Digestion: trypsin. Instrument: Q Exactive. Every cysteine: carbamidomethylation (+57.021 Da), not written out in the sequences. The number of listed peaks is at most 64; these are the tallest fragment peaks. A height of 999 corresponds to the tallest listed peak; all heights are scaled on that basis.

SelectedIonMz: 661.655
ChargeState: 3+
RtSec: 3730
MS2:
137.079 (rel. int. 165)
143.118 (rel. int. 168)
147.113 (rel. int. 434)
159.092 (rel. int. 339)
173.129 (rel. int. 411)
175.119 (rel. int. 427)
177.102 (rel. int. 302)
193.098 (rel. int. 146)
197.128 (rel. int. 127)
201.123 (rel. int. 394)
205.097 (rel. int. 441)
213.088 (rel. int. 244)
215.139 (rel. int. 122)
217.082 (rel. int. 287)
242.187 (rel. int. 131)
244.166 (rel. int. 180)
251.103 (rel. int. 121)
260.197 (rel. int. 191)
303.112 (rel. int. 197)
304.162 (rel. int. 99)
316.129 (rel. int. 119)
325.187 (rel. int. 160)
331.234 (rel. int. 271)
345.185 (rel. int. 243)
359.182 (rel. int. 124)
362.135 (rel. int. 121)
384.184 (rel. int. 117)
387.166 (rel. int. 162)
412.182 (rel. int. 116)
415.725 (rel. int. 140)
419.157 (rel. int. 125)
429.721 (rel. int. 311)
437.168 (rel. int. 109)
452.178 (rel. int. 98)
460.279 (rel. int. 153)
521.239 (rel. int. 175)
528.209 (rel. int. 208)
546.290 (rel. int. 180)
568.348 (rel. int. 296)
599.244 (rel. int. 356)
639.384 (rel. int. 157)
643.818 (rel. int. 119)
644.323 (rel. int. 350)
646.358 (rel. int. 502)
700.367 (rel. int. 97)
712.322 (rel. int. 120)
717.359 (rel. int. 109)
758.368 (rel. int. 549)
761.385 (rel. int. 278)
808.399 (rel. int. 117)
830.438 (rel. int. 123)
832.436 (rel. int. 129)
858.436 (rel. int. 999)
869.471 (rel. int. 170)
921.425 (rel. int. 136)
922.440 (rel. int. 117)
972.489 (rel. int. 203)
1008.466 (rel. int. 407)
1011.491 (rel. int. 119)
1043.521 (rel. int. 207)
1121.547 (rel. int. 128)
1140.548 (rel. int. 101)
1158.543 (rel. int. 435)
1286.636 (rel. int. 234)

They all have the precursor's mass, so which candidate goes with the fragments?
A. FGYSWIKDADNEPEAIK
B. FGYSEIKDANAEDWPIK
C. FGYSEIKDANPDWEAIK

The peptide is FGYSEIKDANPDWEAIK (C).

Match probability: 99%
Annotated peaks:
147.113 → y1
159.092 → imm(W)
177.102 → a2
205.097 → b2
213.088 → int(PD)
217.082 → int(SE)
242.187 → y2-H2O
251.103 → int(YS)
260.197 → y2
316.129 → int(WE)
331.234 → y3
387.166 → int(WEA)
429.721 → y7^2
437.168 → int(GYSE)
460.279 → y4
528.209 → int(PDWE)
599.244 → int(PDWEA)
643.818 → y11^2
646.358 → y5
700.367 → y12^2
761.385 → y6
808.399 → y14^2
858.436 → y7
922.440 → b8-H2O
972.489 → y8
1011.491 → b9
1043.521 → y9
1140.548 → y10-H2O
1158.543 → y10
1286.636 → y11
Another precursor seems to contribute: SLISYPDIEER [z=2] - y1 175.119, b2 201.123, y2 304.162, y4 546.290, y6 758.368, y8 1008.466, y9 1121.547